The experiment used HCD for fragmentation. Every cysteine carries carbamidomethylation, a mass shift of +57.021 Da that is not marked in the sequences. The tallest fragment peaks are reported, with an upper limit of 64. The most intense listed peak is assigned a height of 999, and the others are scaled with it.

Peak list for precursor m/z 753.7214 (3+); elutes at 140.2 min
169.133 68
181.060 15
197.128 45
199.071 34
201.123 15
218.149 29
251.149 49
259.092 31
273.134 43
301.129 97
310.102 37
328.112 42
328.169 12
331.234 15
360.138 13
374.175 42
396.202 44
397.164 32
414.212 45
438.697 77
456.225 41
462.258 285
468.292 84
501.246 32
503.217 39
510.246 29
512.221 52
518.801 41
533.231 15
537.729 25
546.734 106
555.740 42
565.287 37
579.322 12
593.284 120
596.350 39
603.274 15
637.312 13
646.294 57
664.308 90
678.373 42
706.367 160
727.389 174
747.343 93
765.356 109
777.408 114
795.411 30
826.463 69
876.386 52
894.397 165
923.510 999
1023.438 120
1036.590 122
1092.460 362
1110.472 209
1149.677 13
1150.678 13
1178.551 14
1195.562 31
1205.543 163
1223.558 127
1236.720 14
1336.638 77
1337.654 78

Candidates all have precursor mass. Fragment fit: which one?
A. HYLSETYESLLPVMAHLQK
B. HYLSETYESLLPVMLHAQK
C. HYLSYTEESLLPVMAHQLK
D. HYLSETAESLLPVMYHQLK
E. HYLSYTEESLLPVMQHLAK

Option E. A count of matched b and y ions gives 19 for A, 19 for B, 21 for C, 3 for D and 24 for E.

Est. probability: 0.99
Labelled peaks:
  218.15 y2
  331.23 y3
  468.29 y4
  596.35 y5
  727.39 y6
  826.46 y7
  923.51 y8
  462.26 y8++
  1036.59 y9
  518.80 y9++
  1149.68 y10
  1236.72 y11
  301.13 b2
  414.21 b3
  501.25 b4
  664.31 b5
  765.36 b6
  894.40 b7
  1023.44 b8
  512.22 b8++
  1110.47 b9
  555.74 b9++
  1223.56 b10
  1336.64 b11
  201.12 y2-NH3
  579.32 y5-NH3
  396.20 b3-H2O
  646.29 b5-H2O
  747.34 b6-H2O
  374.18 b6-H2O++
  876.39 b7-H2O
  438.70 b7-H2O++
  503.22 b8-H2O++
  1092.46 b9-H2O
  546.73 b9-H2O++
  1205.54 b10-H2O
  603.27 b10-H2O++
  273.13 a2
  1195.56 a10
  169.13 PV-CO internal
  197.13 PV internal
  251.15 HL internal
  259.09 EE internal
  328.17 PVM internal
  360.14 TEE internal
  397.16 MQH internal
  456.23 PVMQ internal
  510.25 MQHL internal
  593.28 PVMQH internal
  706.37 PVMQHL internal
  1150.68 y10 isotope